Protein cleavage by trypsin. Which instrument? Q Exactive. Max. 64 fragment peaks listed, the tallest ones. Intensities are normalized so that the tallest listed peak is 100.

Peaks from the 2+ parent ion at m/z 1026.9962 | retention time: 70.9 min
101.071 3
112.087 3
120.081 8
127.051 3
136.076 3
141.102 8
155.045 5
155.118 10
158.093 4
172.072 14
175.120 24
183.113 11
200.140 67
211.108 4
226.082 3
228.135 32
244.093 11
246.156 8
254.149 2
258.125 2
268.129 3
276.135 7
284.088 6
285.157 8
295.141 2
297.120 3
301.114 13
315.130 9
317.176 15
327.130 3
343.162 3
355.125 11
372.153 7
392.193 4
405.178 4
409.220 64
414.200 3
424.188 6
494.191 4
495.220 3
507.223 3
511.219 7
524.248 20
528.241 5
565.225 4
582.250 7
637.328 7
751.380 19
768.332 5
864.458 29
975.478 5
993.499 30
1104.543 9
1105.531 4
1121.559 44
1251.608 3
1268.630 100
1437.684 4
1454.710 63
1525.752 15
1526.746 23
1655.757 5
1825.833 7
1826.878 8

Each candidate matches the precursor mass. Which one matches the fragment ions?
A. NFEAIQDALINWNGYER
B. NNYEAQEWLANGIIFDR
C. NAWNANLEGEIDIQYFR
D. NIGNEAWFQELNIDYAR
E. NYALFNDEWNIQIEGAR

Result: D, NIGNEAWFQELNIDYAR. Count of matched b and y ions: 2 for A, 1 for B, 1 for C, 15 for D and 2 for E.

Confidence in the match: secure
Labelled peaks: 175.120 = y1, 246.156 = y2, 409.220 = y3, 524.248 = y4, 637.328 = y5, 751.380 = y6, 864.458 = y7, 993.499 = y8, 1121.559 = y9, 1268.630 = y10, 1454.710 = y11, 1525.752 = y12, 228.135 = b2, 285.157 = b3, 528.241 = b5, 158.093 = y1-NH3, 392.193 = y3-NH3, 507.223 = y4-NH3, 1104.543 = y9-NH3, 1251.608 = y10-NH3, 1437.684 = y11-NH3, 211.108 = b2-NH3, 268.129 = b3-NH3, 511.219 = b5-NH3, 582.250 = b6-NH3, 768.332 = b7-NH3, 200.140 = a2, 172.072 = internal GN, 226.082 = internal NE-H2O, 244.093 = internal NE, 258.125 = internal AW, 276.135 = internal FQ, 297.120 = internal NEA-H2O, 301.114 = internal GNE, 315.130 = internal NEA, 343.162 = internal NID, 372.153 = internal GNEA, 405.178 = internal FQE, 414.200 = internal IGNE, 101.071 = Imm-Q, 112.087 = Imm-R-NH3, 120.081 = Imm-F, 136.076 = Imm-Y, 1526.746 = y12+i